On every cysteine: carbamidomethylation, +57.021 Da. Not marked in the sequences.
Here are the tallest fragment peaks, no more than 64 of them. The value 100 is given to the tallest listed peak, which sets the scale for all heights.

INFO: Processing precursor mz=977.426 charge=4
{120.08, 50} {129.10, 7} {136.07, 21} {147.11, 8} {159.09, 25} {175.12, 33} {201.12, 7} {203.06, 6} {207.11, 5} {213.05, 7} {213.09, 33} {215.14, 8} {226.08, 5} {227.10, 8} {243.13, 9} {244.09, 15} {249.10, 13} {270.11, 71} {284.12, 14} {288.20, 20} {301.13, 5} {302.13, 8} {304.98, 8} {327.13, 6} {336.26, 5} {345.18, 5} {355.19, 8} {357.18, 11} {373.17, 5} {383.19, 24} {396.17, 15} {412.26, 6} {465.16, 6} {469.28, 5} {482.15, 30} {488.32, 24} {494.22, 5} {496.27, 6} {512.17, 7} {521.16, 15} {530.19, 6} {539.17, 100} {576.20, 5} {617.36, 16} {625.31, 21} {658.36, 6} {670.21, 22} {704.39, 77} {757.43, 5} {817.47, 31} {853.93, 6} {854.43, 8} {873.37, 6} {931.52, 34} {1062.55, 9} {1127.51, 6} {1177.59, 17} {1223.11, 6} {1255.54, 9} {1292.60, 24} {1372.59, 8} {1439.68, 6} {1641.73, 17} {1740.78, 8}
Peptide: DN[Ammonia-loss]GPDGMEPEGVIESNWNEIVDSFDDMNLSESLLR, probability 0.35; else other, probability 0.65
Annotation: 175.12 = y1+; 288.20 = y2+; 488.32 = y4+; 617.36 = y5+; 704.39 = y6+; 817.47 = y7+; 931.52 = y8+; 1062.55 = y9+; 1177.59 = y10+; 1292.60 = y11+; 1439.68 = y12+; 1641.73 = y14+; 1740.78 = y15+; 213.05 = b2+; 482.15 = b5+; 539.17 = b6+; 670.21 = b7+; 521.16 = b6-H2O+; 201.12 = internal-LS; 203.06 = internal-DS; 213.09 = internal-PD; 215.14 = internal-IE-CO; 226.08 = internal-NE-H2O; 227.10 = internal-EP; 243.13 = internal-IE; 244.09 = internal-NE; 270.11 = internal-GPD; 284.12 = internal-PEG; 302.13 = internal-VDS; 327.13 = internal-GPDG; 383.19 = internal-PEGV; 465.16 = internal-DSFD; 496.27 = internal-PEGVI; 530.19 = internal-PDGME; 625.31 = internal-PEGVIE; 120.08 = imm. F; 159.09 = imm. W

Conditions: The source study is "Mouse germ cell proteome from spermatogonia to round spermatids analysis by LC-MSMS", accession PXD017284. Species of origin: Mus musculus. Recorded for this sample: material: male germ cells; fraction: fraction 2. Enzymatic digestion was performed using trypsin. The peptide ions were fragmented by HCD; the mass spectrometer was Q Exactive HF.